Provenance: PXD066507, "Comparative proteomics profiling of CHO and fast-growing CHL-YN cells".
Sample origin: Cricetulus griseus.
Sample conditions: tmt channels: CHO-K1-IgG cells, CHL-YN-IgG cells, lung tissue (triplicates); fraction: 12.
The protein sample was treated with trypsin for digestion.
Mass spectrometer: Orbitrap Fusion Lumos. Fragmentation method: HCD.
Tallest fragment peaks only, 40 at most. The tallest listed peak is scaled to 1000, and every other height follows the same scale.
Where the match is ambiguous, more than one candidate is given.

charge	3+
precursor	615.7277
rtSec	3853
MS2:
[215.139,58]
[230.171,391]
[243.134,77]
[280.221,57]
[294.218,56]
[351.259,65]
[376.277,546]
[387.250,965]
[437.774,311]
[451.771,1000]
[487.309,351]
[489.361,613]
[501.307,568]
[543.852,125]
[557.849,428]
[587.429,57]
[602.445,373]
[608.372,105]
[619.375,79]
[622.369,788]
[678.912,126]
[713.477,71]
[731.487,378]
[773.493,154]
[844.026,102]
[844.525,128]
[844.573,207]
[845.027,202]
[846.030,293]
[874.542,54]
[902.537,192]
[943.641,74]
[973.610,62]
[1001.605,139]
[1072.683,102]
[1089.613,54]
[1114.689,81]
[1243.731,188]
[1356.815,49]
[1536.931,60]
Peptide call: [TMT6plex]-K[TMT6plex]ADEVLEILK[TMT6plex]
Confidence: near certain, 99%
PTMs: a TMT 6/10/11-plex tag on the N-terminus, a TMT 6/10/11-plex tag on K1 and a TMT 6/10/11-plex tag on K10
Molecular formula: C76[13C]12H152N15[15N]3O23
Calculated mass: 1844.1591 Da
Intensity explained: 80%
Cleavages seen: 8 of 9
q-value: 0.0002
Observed mass: 1844.161 Da
Stretches of unproven order: A2-D3
Marked peaks:
215.139,internal LE-CO
230.171,cleaved tag
243.134,internal LE
294.218,b1++
376.277,y1
387.250,b3++
451.771,b4++
489.361,y2
501.307,b5++
557.849,b6++
587.429,b1
602.445,y3
622.369,b7++
678.912,b8++
713.477,y4-H2O
731.487,y4
773.493,b3
844.573,y5
874.542,a4
902.537,b4
943.641,y6
973.610,a5
1001.605,b5
1072.683,y7
1114.689,b6
1243.731,b7
1356.815,b8